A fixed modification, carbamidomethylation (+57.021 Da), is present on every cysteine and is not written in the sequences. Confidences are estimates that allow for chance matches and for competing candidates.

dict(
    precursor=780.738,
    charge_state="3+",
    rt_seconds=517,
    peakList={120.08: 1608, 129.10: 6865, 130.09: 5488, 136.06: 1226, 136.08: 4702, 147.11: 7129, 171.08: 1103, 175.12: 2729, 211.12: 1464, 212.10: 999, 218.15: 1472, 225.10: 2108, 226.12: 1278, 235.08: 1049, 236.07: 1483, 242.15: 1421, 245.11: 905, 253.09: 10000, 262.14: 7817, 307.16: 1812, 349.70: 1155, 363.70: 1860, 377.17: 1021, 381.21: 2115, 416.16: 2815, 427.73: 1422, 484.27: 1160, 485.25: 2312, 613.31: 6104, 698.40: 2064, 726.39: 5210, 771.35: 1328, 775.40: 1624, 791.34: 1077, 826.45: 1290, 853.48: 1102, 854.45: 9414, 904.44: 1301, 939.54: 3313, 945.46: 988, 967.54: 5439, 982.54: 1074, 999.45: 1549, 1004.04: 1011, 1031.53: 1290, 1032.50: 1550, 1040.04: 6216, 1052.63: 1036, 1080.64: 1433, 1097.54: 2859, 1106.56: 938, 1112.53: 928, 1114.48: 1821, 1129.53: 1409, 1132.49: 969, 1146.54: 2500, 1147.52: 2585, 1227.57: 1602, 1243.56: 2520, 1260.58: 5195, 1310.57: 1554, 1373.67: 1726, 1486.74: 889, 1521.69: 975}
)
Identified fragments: y1-H2O 129.10, y1-NH3 130.09, y1 147.11, b2-NH3 211.12, int QL 242.15, y2-NH3 245.11, y2 262.14, b5++ 307.16, b6++ 363.70, y3 377.17, b7++ 427.73, b8++ 484.27, b4 485.25, b5 613.31, a6 698.40, b6 726.39, y6 791.34, a7 826.45, b14++ 853.48, b7 854.45, y7 904.44, a8 939.54, b8 967.54, b17-NH3++ 1031.53, y8 1032.50, b17++ 1040.04, b18++ 1097.54, y9 1146.54, y10-NH3 1243.56, y10 1260.58, y11 1373.67, y12 1486.74
Ranked matches:
* ARQEQLQLINNQLREEDDK	99%
Mods: none; Protein: LIM and calponin homology domains-containing protein 1 (LIMCH1, Q9UPQ0); Residues: 345-363; Taxon: Homo sapiens; Measured neutral mass: 2339.192 Da; Stretches of unproven order: A1-E4

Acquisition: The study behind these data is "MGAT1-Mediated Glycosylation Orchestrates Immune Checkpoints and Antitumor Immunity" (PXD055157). Sample species: Homo sapiens. The study examines how the glycosyltransferase MGAT1 controls CD73 glycosylation, dimerization and membrane translocation, driving immune evasion in triple-negative breast cancer. For the proteomics, Flag-tagged MGAT1 and its binding partners were immunopurified from MDA-MB-468 cells, with wild-type cells as the control, and identified by LC-MS/MS. The sample: strain: MDA-MB-468; material: cell lysate; extract: anti-Flag immunopurification, on-bead digest. The peptides come from proteins digested with trypsin. The spectra come from Q Exactive Plus, and fragmentation was by HCD.